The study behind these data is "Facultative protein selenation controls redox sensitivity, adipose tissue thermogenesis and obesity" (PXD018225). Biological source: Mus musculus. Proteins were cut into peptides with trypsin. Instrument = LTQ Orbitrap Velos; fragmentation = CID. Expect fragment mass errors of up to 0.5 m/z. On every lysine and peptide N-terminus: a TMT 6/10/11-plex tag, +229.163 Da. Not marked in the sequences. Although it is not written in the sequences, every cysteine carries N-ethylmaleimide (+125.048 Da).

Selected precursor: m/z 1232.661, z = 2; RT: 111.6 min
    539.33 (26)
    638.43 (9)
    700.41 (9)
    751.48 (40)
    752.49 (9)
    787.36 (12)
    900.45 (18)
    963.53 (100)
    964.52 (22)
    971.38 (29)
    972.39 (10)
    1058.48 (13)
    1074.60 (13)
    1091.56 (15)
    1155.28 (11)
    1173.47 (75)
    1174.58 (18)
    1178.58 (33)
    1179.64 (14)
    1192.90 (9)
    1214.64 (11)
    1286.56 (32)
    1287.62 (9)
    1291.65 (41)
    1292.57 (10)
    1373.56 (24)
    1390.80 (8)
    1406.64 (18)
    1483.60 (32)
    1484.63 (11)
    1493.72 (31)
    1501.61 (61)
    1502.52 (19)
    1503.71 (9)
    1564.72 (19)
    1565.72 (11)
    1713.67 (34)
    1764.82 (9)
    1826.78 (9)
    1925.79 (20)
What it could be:
- ELCSLASDLSQPDLVYK, probability 0.99
PTMs: only the fixed ones
Formula: C104[13C]8H180N22[15N]2O35S
Calculated mass: 2463.2973 Da
Share of listed intensity explained: 93%
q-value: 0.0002
Species: Mus musculus
Order taken from the database: E1-C3, P12-D13, Y16-K17
Identified fragments:
539.33	y2
638.43	y3
751.48	y4
963.53	y6
1091.56	y7
1178.58	y8
1291.65	y9
1406.64	y10
1493.72	y11
1564.72	y12
1764.82	y14
700.41	b3
787.36	b4
900.45	b5
971.38	b6
1058.48	b7
1173.47	b8
1286.56	b9
1373.56	b10
1501.61	b11
1713.67	b13
1826.78	b14
1925.79	b15
1074.60	y7-NH3
1483.60	b11-H2O
752.49	y4+i
964.52	y6+i
972.39	b6+i
1174.58	b8+i
1179.64	y8+i
1287.62	b9+i
1292.57	y9+i
1502.52	b11+i
1565.72	y12+i